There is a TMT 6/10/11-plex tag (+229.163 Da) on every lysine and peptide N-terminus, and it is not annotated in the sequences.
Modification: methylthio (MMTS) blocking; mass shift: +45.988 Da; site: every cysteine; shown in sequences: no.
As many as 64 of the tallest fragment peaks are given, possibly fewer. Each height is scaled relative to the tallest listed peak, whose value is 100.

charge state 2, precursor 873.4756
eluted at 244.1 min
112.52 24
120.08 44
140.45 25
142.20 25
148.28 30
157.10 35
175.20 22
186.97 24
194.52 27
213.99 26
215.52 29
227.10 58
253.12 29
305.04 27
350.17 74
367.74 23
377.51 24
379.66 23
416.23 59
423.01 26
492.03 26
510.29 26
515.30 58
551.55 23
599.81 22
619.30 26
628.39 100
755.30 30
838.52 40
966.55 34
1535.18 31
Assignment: GEVLPLPEANFPSF
Match probability: 0.75
Observed mass: 1744.937 Da
Matched peaks: 120.08 imm(F), 253.12 y2, 350.17 y3, 416.23 b2, 515.30 b3, 628.39 b4, 838.52 b6

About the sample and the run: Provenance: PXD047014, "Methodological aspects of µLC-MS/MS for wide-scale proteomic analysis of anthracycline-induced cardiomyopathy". The sample was obtained from Oryctolagus cuniculus. The study tests whether microflow LC-MS/MS can replace nanoflow LC-MS/MS for deep TMT-based proteomics, applied to rabbit left ventricular myocardium from severe daunorubicin-induced cardiomyopathy. Three daunorubicin-treated and three saline control rabbits were TMT-labelled, pooled, and analysed after 1D or 2D (high-pH fractionation) separation. Sample details: strain: New Zealand White; material: left ventricular myocardium; tmt channels: daunorubicin-treated and saline control, 3 animals each. The proteins had been digested by trypsin. Instrument and fragmentation method: Q Exactive, HCD.